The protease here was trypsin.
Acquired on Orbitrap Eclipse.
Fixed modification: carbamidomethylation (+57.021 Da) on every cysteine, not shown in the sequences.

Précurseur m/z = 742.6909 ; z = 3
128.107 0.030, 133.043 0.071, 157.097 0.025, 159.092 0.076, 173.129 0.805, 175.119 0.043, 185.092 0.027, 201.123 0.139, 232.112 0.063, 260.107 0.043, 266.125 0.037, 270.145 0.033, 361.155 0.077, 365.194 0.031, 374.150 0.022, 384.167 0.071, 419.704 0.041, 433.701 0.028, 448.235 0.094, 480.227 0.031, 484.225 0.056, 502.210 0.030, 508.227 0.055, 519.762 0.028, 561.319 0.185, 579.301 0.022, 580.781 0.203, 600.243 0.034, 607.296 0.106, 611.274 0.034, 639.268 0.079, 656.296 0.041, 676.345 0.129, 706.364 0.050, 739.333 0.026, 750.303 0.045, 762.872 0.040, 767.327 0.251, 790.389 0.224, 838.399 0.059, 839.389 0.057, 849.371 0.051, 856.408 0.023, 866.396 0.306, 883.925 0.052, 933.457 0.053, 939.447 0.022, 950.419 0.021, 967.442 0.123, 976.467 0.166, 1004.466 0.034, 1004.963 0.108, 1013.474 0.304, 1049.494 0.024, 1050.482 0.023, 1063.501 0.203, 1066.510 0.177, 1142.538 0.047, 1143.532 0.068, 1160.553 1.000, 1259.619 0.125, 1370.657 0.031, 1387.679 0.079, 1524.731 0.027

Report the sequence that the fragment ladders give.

The precursor has m/z 742.6909 and charge 3+, which gives a neutral mass of 2225.051 Da.

y series, C-terminal end first, starting from the mass of water plus a proton (19.018):
y1 175.119: +156.101 = R
y3 448.235: +273.116 = a gap consistent with C(+57.02) + L/I, or S + W
y4 561.319: +113.084 = L/I
y5 676.345: +115.026 = D
y6 790.389: +114.044 = N
y7 976.467: +186.078 = W
y8 1063.501: +87.034 = S
y9 1160.553: +97.052 = P
y10 1259.619: +99.066 = V
y11 1387.679: +128.060 = Q
y12 1524.731: +137.052 = H
From the final y ion to the full peptide (MH+): 701.33 = a gap, left open

In the b series, reading runs from the N-terminus and begins at a proton (1.007):
b2 201.123: +200.116 = a gap consistent with L/I + S, or T + V
b3 361.155: +160.032 = C(+57.02)
b? 839.389: +478.234 = a gap, left open
b? 967.442: +128.053 = Q
b? 1066.510: +99.068 = V

Joining the ladders at b 361.155 and y 1524.731: 341.18 = a gap, left open

Result: <gap 200.116>C<gap 341.18>HQVPSWNDL<gap 273.116>R, incomplete where a mass is shown. Read L as L or I.

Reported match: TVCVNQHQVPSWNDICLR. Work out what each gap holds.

TV accounts for the 200.116 gap (calc. 200.116).
VNQ accounts for the 341.18 gap (calc. 341.170).
C[Carbamidomethyl]L accounts for the 273.116 gap (calc. 273.115).
Total: 2225.047 Da calculated, 2225.051 Da from the precursor.

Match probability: 0.99
Assignments:
- y9, 1160.553
- a2, 173.129
- y16^2+, 1013.474
- y6, 790.389
- y8, 1063.501
- y9^2+, 580.781
- y4, 561.319
- b9, 1066.510
- y7, 976.467
- b2, 201.123
- y5, 676.345
- y10, 1259.619
- b8, 967.442
- y16-17^2+, 1004.963
- y3, 448.235
- y11, 1387.679
- b3, 361.155
- immonium W, 159.092
- immonium C(cam), 133.043
- y9-17, 1143.532
- VC-28 internal, 232.112
- b7, 839.389
- b8^2+, 484.225
- NQHQ internal, 508.227
- y15^2+, 933.457
- y14^2+, 883.925
- y9-18, 1142.538
- VC internal, 260.107
- y1, 175.119
- y12^2+, 762.872
- QH internal, 266.125
- y16-18^2+, 1004.466
- PSWND internal, 600.243
- HQV internal, 365.194
- y11-17, 1370.657
- y7-17^2+, 480.227
- CVNQ internal, 502.210
- y12, 1524.731
- PS internal, 185.092
- PS-28 internal, 157.097
- b9-17, 1049.494
- a8, 939.447
- CVN internal, 374.150
- b8-17, 950.419